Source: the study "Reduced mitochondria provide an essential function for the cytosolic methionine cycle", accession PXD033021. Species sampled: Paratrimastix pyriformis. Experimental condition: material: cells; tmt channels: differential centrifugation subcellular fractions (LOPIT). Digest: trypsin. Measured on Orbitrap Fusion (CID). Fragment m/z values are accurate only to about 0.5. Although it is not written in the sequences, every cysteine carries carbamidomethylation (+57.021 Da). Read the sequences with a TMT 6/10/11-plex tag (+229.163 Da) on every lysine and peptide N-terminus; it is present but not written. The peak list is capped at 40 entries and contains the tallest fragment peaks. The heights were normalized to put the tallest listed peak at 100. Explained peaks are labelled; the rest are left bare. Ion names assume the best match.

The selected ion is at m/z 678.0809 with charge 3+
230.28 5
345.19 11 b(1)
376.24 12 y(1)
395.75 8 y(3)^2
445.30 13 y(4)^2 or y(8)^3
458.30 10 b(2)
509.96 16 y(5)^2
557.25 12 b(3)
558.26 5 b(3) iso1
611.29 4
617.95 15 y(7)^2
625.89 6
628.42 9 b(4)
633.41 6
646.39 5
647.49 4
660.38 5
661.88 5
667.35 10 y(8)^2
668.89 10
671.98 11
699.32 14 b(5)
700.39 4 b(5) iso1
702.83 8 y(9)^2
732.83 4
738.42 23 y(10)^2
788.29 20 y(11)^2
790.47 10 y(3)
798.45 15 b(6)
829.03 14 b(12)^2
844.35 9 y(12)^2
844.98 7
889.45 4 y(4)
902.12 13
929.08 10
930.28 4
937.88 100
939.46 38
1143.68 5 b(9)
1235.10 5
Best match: DLVAAVSEEVGKK - very high, 99%
Modifications: only the fixed ones
Formula: C82[13C]12H161N18[15N]3O27
Theoretical neutral mass: 2031.2184 Da
Share of listed intensity explained: 50%
Bonds covered: 10 of 12
Order not shown by the fragments: S7-E8, G11-K12